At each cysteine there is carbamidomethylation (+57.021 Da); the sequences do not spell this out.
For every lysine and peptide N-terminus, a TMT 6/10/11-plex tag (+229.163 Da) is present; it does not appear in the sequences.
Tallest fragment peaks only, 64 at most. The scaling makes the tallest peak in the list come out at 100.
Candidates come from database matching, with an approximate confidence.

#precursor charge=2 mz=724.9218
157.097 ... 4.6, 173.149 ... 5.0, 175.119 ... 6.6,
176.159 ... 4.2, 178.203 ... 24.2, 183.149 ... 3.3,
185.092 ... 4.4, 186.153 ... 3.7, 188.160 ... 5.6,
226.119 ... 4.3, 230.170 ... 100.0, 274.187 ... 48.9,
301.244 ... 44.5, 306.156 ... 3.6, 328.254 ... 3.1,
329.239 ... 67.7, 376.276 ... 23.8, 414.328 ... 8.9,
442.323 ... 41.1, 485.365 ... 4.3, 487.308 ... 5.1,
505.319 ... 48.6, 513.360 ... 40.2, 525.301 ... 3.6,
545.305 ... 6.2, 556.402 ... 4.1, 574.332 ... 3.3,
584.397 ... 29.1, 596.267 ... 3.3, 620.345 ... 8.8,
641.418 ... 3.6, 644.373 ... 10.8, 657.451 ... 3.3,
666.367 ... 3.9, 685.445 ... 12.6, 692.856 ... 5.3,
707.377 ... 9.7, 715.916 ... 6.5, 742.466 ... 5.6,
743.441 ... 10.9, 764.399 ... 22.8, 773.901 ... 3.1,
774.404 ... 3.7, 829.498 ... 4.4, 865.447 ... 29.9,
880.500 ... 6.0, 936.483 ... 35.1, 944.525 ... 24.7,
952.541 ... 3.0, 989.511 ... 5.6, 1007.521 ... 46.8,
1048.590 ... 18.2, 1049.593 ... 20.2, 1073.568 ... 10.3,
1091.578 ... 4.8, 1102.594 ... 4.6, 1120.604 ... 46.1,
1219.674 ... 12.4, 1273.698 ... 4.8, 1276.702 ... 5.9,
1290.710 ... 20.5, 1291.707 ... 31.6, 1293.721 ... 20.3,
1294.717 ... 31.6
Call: VIAATGSDEK
Estimated confidence: almost certain, 99%
Other candidates: none
Modifications: only the fixed ones
Calculated mass: 1447.8288 Da
Mass error: +0.2 ppm
Share of listed intensity explained: 66%
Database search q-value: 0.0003
Protein: Quinone oxidoreductase-like protein 2 (Cryzl2, Q3UNZ8)
Protein positions: 192-201
Species: Mus musculus
Marked peaks:
y1	376.276
y2	505.319
y3	620.345
y4	707.377
y5	764.399
y6	865.447
y7	936.483
y8	1007.521
y9	1120.604
b1	329.239
b2	442.323
b3	513.360
b4	584.397
b5	685.445
b6	742.466
b7	829.498
b8	944.525
b9	1073.568
y2-H2O	487.308
y8-H2O	989.511
y9-H2O	1102.594
a1	301.244
a2	414.328
a3	485.365
a4	556.402
a5	657.451
prec-H2O++	715.916
tag ion	230.170

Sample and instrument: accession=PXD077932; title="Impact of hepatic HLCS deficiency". Species: Mus musculus. Sample details: run type: fraction series; material: liver; genotype: Hlcs floxed; time: 24 h fasted; tmt mix: eGFP-injected control and iCre-injected Hlcs liver knockout; fraction: 3. The proteins were cleaved with trypsin. How were the spectra acquired? On Orbitrap Fusion Lumos, using HCD.